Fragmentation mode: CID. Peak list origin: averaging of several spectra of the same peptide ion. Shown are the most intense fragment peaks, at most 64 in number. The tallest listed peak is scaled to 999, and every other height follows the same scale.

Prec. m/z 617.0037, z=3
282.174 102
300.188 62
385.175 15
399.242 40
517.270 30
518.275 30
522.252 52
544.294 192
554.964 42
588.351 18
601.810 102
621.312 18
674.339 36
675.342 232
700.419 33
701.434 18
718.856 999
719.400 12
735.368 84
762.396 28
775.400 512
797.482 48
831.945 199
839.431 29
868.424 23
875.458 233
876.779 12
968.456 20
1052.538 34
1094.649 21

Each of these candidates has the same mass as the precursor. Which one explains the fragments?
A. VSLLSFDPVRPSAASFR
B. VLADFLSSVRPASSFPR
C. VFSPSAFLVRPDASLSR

A, which is VSLLSFDPVRPSAASFR. Matched b and y fragment ions: 10 for A, 1 for B and 2 for C.

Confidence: 0.99
Fragment matches:
718.856	y13++
775.400	y14++
875.458	y16++
675.342	y12++
831.945	y15++
544.294	y10++
282.174	b3-H2O
601.810	y11++
735.368	y7
300.188	b3
554.964	y15+++
517.270	y14+++
762.396	b7